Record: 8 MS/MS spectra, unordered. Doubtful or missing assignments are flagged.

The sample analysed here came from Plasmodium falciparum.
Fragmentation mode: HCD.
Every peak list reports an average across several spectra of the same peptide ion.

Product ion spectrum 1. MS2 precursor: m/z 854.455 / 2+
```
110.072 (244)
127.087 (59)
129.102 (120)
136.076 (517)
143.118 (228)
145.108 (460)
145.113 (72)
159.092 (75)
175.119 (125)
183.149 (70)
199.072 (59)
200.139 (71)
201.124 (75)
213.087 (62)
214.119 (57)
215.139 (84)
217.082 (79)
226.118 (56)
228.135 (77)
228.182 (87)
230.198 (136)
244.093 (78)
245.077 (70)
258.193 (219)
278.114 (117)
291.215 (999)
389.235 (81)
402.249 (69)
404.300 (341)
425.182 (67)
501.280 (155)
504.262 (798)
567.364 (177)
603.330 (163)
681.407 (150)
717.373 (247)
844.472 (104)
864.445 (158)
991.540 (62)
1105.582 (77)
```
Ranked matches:
1) [+144.1021]-LMDVNFYNYIK[+144.1021] (99%)
Modifications: an iTRAQ 4-plex tag on the N-terminus and an iTRAQ 4-plex tag on K11; Matched intensity: 71%; Bonds covered: 10 of 10
What each peak is:
y(1)	291.22
b(3)	504.26
imm(Y)	136.08
cleaved tag	145.11
y(2)	404.30
b(5)	717.37
b(1)	258.19
y(3)	567.36
b(4)	603.33
b(6)	864.45
y(4)	681.41
a(1)	230.20
internal YN	278.11
y(5)	844.47
b(2)	389.24
y(7)	1105.58
internal NFY	425.18
y(6)	991.54
internal VN	214.12

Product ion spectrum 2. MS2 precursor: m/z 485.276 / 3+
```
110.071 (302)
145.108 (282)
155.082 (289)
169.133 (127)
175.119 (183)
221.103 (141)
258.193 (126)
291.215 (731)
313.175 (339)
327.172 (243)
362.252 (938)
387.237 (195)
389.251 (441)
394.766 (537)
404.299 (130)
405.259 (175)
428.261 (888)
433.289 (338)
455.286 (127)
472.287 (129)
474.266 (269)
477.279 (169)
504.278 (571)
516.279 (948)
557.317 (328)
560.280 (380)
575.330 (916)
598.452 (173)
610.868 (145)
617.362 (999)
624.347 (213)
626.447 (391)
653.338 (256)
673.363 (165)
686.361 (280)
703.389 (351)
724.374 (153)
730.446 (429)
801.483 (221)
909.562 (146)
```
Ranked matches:
1) [+144.1021]-IEEHAIIDITR (99%)
Modifications: an iTRAQ 4-plex tag on the N-terminus; Matched intensity: 39%; Bonds covered: 9 of 10
What each peak is:
y(5)	617.36
b(3)	516.28
y(4)	504.28
y(3)	389.25
y(6)	730.45
imm(H)	110.07
cleaved tag	145.11
b(4)	653.34
b(4)^2+	327.17
y(7)	801.48
b(2)	387.24
y(1)	175.12
b(5)	724.37
internal IIDI	455.29
b(1)	258.19

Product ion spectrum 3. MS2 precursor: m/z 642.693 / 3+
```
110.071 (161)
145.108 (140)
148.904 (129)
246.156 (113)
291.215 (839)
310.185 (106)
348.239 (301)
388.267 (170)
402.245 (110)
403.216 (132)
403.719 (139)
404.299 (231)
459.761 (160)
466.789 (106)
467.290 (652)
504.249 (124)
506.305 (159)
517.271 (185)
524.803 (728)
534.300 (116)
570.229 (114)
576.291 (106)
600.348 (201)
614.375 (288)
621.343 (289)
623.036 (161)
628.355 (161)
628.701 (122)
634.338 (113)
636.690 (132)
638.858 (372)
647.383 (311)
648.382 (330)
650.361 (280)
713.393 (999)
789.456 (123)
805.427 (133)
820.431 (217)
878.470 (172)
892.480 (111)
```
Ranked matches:
1) [+144.1021]-K[+144.1021]K[+144.1021]EDDIDFTNLR (90%)
Modifications: an iTRAQ 4-plex tag on the N-terminus, an iTRAQ 4-plex tag on K1 and an iTRAQ 4-plex tag on K2; Matched intensity: 29%; Bonds covered: 4 of 11
What each peak is:
b(5)^2+	524.80
b(4)^2+	467.29
b(7)^2+	638.86
y(5)	650.36
internal K[+144.1021]ED	517.27
y(7)	878.47
cleaved tag	145.11
precursor-H2O^3+	636.69
y(3)	402.25

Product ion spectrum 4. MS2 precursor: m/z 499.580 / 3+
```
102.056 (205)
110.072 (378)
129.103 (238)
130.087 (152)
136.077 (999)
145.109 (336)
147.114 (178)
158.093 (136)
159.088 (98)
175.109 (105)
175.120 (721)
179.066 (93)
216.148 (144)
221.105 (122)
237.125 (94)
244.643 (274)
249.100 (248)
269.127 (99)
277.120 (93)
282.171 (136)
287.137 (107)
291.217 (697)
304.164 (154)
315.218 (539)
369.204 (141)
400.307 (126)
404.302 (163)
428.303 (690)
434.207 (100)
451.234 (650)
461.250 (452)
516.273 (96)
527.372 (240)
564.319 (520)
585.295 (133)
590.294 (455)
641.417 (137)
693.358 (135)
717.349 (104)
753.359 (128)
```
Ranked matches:
1) [+144.1021]-HSFSNSEIFER (99%)
Modifications: an iTRAQ 4-plex tag on the N-terminus; Matched intensity: 38%; Bonds covered: 9 of 10
What each peak is:
y(1)	175.12
y(3)	451.23
y(4)	564.32
imm(H)	110.07
cleaved tag	145.11
imm(E)	102.06
y(2)	304.16
b(2)	369.20
y(1)-NH3	158.09
b(1)	282.17
y(5)	693.36
b(4)-H2O	585.30
y(2)-NH3	287.14
b(5)	717.35
y(3)-NH3	434.21
b(3)	516.27

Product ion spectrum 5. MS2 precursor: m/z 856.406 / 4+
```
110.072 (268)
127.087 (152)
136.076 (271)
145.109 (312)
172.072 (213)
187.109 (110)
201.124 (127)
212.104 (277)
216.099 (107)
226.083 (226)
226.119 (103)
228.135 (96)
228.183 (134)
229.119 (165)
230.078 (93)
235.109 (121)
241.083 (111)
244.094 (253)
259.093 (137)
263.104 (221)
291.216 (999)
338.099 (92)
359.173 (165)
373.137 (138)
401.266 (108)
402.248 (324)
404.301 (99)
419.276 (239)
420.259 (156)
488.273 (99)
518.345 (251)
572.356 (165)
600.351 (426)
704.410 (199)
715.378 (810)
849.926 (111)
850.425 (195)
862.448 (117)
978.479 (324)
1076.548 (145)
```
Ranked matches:
1) [+144.1021]-IDNIDFDVENEEFPNFHQEQNGEVQK[+144.1021] (90%)
Modifications: an iTRAQ 4-plex tag on the N-terminus and an iTRAQ 4-plex tag on K26; Matched intensity: 82%; Bonds covered: 9 of 25
What each peak is:
y(1)	291.22
b(5)	715.38
b(4)	600.35
y(2)-NH3	402.25
cleaved tag	145.11
internal PN	212.10
imm(H)	110.07
internal EN	244.09
y(3)	518.35
y(2)	419.28
internal EN-H2O	226.08
internal DF	263.10
internal NG	172.07
y(5)	704.41
y(13)^2+ 13C	850.43
internal ID	229.12
a(4)	572.36
internal FPN	359.17
b(8)	1076.55
internal ENE	373.14
internal EE	259.09
internal ID-CO	201.12
internal DF-CO	235.11
b(6)	862.45
internal EE-H2O	241.08
y(13)^2+	849.93
y(2)-H2O	401.27
internal EN-CO	216.10
internal NI	228.14
internal DN	230.08

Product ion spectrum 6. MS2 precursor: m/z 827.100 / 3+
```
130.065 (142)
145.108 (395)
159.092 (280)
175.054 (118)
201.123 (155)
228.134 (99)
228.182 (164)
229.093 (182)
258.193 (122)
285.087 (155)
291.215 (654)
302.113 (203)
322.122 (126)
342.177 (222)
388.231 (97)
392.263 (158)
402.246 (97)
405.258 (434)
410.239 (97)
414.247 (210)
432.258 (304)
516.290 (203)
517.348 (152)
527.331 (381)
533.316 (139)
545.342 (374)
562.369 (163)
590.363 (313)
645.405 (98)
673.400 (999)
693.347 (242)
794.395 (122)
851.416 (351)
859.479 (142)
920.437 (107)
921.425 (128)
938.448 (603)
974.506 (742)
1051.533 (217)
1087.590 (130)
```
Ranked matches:
1) [+144.1021]-LSSLQWDIGGNLLSGTC[+57.0215]QNK[+144.1021] (99%)
Modifications: an iTRAQ 4-plex tag on the N-terminus, carbamidomethylation on C17 and an iTRAQ 4-plex tag on K20; Matched intensity: 85%; Bonds covered: 15 of 19
What each peak is:
b(5)	673.40
b(7)	974.51
y(1)	291.22
y(7)	938.45
y(2)	405.26
cleaved tag	145.11
b(4)-H2O	527.33
b(4)	545.34
y(6)	851.42
b(3)	432.26
imm(W)	159.09
y(4)	693.35
internal IGGN	342.18
y(8)	1051.53
b(3)-H2O	414.25
y(3)-NH3	516.29
internal WD	302.11
internal GGN	229.09
internal SL	201.12
a(4)	517.35
b(6)	859.48
y(3)	533.32
b(8)	1087.59
y(7)-NH3	921.43
y(5)	794.40
b(1)	258.19
y(7)-H2O	920.44
internal NL	228.13
a(5)	645.41
y(2)-NH3	388.23

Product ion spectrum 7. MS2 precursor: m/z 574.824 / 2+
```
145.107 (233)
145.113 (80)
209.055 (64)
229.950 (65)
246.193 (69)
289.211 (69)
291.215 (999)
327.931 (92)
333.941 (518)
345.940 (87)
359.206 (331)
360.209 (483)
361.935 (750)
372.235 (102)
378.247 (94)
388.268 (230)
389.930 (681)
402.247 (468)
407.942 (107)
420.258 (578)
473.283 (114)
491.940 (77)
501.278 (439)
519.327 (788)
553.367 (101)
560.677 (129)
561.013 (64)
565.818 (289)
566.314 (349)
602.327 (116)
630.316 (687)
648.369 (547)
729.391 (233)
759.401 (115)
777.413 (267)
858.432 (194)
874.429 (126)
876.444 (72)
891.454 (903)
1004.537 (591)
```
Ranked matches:
1) [+144.1021]-INEEVEK[+144.1021] (50%)
2) [+144.1021]-LNEEVEK[+144.1021] (45%)
What each peak is for the first candidate:
y(1)	291.22
y(6)	891.45
y(3)	519.33
b(4)	630.32
y(2)	420.26
y(4)	648.37
y(2)-H2O	402.25
b(3)	501.28
precursor-NH3^2+	566.31
precursor-H2O^2+	565.82
y(5)	777.41
b(5)	729.39
cleaved tag	145.11
b(6)	858.43
y(6)-NH3	874.43
a(4)	602.33
y(5)-H2O	759.40
a(3)	473.28
b(2)	372.24

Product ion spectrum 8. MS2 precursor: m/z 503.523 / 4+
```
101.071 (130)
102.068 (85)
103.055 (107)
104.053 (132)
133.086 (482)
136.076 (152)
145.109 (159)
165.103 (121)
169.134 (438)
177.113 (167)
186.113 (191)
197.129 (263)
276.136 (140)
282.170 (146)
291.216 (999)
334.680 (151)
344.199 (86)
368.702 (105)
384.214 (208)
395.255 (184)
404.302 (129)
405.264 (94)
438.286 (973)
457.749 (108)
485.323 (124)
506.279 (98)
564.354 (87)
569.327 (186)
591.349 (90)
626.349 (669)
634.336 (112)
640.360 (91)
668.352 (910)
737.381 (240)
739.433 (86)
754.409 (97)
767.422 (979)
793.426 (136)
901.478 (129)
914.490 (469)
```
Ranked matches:
1) [+144.1021]-HISGEVFPVFQGMFK[+144.1021] (99%)
Modifications: an iTRAQ 4-plex tag on the N-terminus and an iTRAQ 4-plex tag on K15; Matched intensity: 79%; Bonds covered: 12 of 14
What each peak is:
y(1)	291.22
b(6)	767.42
y(2)	438.29
b(5)	668.35
y(4)	626.35
b(7)	914.49
internal PV-CO	169.13
internal PV	197.13
y(5)-NH3	737.38
b(6)^2+	384.21
y(3)	569.33
b(2)	395.26
cleaved tag	145.11
b(5)^2+	334.68
b(1)	282.17
internal FQ	276.14
imm(M)	104.05
imm(Q)	101.07
y(6)	901.48
b(7)^2+	457.75
b(8)^2+	506.28
y(5)	754.41
a(5)	640.36
internal VFP	344.20
a(6)	739.43